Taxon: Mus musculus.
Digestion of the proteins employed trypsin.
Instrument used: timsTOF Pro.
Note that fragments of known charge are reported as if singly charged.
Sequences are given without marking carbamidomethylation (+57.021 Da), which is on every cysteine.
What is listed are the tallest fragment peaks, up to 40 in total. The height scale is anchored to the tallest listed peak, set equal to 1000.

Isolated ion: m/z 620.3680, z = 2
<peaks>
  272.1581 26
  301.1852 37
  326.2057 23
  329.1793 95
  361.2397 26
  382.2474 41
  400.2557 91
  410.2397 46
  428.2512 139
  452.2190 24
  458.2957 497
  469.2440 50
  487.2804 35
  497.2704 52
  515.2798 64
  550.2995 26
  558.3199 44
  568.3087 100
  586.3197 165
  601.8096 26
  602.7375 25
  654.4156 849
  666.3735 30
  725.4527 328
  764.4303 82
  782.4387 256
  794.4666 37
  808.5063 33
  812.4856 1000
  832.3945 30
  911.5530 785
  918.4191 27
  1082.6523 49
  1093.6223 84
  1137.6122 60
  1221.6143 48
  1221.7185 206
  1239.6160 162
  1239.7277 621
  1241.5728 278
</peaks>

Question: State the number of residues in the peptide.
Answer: The peptide is 12 residues long.

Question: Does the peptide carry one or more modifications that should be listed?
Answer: Yes, modified as follows: hydroxyisobutyrylation on K11.

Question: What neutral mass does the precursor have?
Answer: Neutral mass = 2 × (m/z − 1.00728) = 1238.721 Da.

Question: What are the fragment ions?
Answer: 361.2397 y2 +K[+86.0368]K; 458.2957 y3 +P; 654.4156 y5 +PV; 725.4527 y6 +A; 812.4856 y7 +S; 911.5530 y8 +V; 329.1793 b4; 428.2512 b5 +V; 515.2798 b6 +S; 586.3197 b7 +A; 782.4387 b9 +PV; 1093.6223 b11 +PK[+86.0368]; 794.4666 y7-H2O; 410.2397 b5-H2O; 497.2704 b6-H2O; 568.3087 b7-H2O; 764.4303 b9-H2O; 301.1852 a4; 400.2557 a5; 558.3199 a7; 1239.7277 precursor; 272.1581 internal TGI

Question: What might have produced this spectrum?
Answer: GTGIVSAPVPK[+86.0368]K (prob. 0.85); or something else (prob. 0.15)

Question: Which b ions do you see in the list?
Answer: b4, b5, b6, b7, b9 and b11.

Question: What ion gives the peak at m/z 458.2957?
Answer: It is y3 at m/z 458.2957: the last 3 residues (PKK), charge 1+.

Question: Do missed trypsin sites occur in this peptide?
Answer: There are none.